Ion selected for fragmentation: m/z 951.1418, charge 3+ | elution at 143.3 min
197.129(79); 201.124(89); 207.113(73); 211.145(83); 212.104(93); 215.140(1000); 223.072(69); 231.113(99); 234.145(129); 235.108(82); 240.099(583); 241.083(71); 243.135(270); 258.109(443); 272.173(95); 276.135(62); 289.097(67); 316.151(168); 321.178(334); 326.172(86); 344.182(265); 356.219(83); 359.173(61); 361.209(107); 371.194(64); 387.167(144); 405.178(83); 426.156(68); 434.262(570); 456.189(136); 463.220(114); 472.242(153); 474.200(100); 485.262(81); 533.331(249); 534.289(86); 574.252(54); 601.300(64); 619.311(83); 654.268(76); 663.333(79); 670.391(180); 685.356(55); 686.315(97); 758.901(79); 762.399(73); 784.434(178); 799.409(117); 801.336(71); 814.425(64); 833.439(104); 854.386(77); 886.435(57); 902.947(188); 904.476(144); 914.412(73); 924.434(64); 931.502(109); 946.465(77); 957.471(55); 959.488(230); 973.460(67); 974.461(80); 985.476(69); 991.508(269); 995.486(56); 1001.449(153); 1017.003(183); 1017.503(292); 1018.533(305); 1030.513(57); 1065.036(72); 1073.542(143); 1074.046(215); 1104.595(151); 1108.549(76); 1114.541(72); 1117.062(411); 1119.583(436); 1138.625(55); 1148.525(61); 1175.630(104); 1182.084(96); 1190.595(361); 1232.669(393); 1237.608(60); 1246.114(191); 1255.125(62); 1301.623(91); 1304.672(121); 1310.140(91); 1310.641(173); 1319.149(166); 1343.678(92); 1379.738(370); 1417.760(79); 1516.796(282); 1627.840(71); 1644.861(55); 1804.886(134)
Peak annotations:
234.145  y2 +SK
321.178  y3 +S
434.262  y4 +L
533.331  y5 +V
670.391  y6 +H
784.434  y7 +N
931.502  y8 +F
1018.533  y9 +S
1119.583  y10 +T
1232.669  y11 +L
1379.738  y12 +F
1516.796  y13 +H
758.901  y13 2+
1644.861  y14 +Q
1804.886  y15 +C(+57.02)
902.947  y15 2+
959.488  y16 2+ +I
1017.003  y17 2+ +D
1073.542  y18 2+ +L
1117.062  y19 2+ +S
1190.595  y20 2+ +F
1319.149  y22 2+ +EQ
215.140  b2 +TI
344.182  b3 +E
472.242  b4 +Q
619.311  b5 +F
1627.840  y14-NH3
814.425  y14-NH3 2+
1065.036  y18-NH3 2+
1108.549  y19-NH3 2+
1182.084  y20-NH3 2+
1246.114  y21-NH3 2+
1310.140  y22-H2O 2+
1310.641  y22-NH3 2+
197.129  b2-H2O
326.172  b3-H2O
601.300  b5-H2O
1030.513  b9-NH3
201.124  int. SL
207.113  int. FS-CO
235.108  int. FS
240.099  int. EQ-H2O
258.109  int. EQ
276.135  int. QF
289.097  int. C(+57.02)Q
316.151  int. SLD
371.194  int. IEQ
387.167  int. EQF-H2O
405.178  int. EQF
426.156  int. C(+57.02)QH
463.220  int. FSLD
1017.503  y17 2+ iso1
1074.046  y18 2+ iso1
Suggested sequence: TIEQFSLDIC(+57.02)QHFLTSFNHVLSSK
Confidence in the match: confident
Mods: carbamidomethylation on C10
Chemical formula: C128H195N33O39S
Error: +0.9 ppm
Explained intensity: 71%
Likely interfering peptide: ELLELEALSAAVESTGAAK (2+), giving b2 243.135, b3 356.219, b4 485.262, y6 534.289, y7 663.333, y8 762.399, y9 833.439, y10 904.476, y11 991.508, y12 1104.595, y13 1175.630, y14 1304.672, y15 1417.760

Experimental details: Species of origin: Dicentrarchus labrax. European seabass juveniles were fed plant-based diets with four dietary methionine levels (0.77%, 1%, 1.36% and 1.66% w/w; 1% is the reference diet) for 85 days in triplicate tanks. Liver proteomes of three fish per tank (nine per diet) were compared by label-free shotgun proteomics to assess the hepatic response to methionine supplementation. Recorded for this sample: material: liver; time: 85 days of feeding. The proteins underwent trypsin digestion. Run on Q Exactive.